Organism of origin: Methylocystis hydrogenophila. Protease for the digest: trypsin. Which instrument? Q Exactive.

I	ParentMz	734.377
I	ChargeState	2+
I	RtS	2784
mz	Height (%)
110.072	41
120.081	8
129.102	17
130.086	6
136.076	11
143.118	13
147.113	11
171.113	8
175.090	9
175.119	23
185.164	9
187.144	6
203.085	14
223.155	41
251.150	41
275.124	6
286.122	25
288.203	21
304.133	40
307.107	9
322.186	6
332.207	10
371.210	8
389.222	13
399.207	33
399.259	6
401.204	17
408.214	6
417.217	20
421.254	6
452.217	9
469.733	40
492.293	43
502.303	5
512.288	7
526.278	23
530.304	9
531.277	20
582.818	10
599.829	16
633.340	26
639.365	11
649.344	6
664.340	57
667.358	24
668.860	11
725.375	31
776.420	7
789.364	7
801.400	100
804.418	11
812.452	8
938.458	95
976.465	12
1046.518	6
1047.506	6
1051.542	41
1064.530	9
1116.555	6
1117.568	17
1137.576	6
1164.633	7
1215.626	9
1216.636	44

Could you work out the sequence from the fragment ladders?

The precursor m/z of 734.377 at charge 2+ translates to a neutral mass of 1466.739 Da.

Reading from the C-terminal end, the y series starts at water plus a proton (19.018):
y1 175.119: +156.101 = R
y2 322.186: +147.067 = F
y3 421.254: +99.068 = V
y4 492.293: +71.039 = A
y6 664.340: +172.047 = a gap consistent with D + G
y7 801.400: +137.060 = H
y8 938.458: +137.058 = H
y9 1051.542: +113.084 = L/I
y10 1164.633: +113.091 = L/I
What remains between the final y ion and the whole peptide (MH+)? 303.11 = residues not identified by this step

Reading from the N-terminal end, the b series starts at a proton (1.007):
b2 203.085: +202.078 = a gap consistent with A + M, or D + S, or T + T
b3 304.133: +101.048 = T
b4 417.217: +113.084 = L/I
b5 530.304: +113.087 = L/I
b6 667.358: +137.054 = H
b7 804.418: +137.060 = H
b9 976.465: +172.047 = a gap consistent with D + G
b10 1047.506: +71.041 = A
Gap between the last b ion and the whole peptide (MH+, less water): 402.23 = residues not identified by this step

From these steps alone: [202.078]TLLHH[172.047]AVFR. I and L are not distinguished.

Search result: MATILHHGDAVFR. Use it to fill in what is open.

202.078: MA, 202.078 by calculation
172.047: GD, 172.048 by calculation
Peptide mass: 1466.745 Da (calculated).

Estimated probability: 0.99
Assigned peaks: 175.12 = y1, 322.19 = y2, 421.25 = y3, 492.29 = y4, 664.34 = y6, 801.40 = y7, 401.20 = y7^2+, 938.46 = y8, 469.73 = y8^2+, 1051.54 = y9, 526.28 = y9^2+, 1164.63 = y10, 582.82 = y10^2+, 633.34 = y11^2+, 668.86 = y12^2+, 203.09 = b2, 304.13 = b3, 417.22 = b4, 530.30 = b5, 667.36 = b6, 804.42 = b7, 976.47 = b9, 1047.51 = b10, 286.12 = b3-18, 399.21 = b4-18, 512.29 = b5-18, 649.34 = b6-18, 175.09 = a2, 389.22 = a4, 502.30 = a5, 639.37 = a6, 776.42 = a7, 725.38 = prec-18^2+, 143.12 = internal-AV-28, 171.11 = internal-AV, 223.16 = internal-LH-28, 251.15 = internal-LH, 275.12 = internal-HH, 399.26 = internal-ATIL, 110.07 = imm H, 120.08 = imm F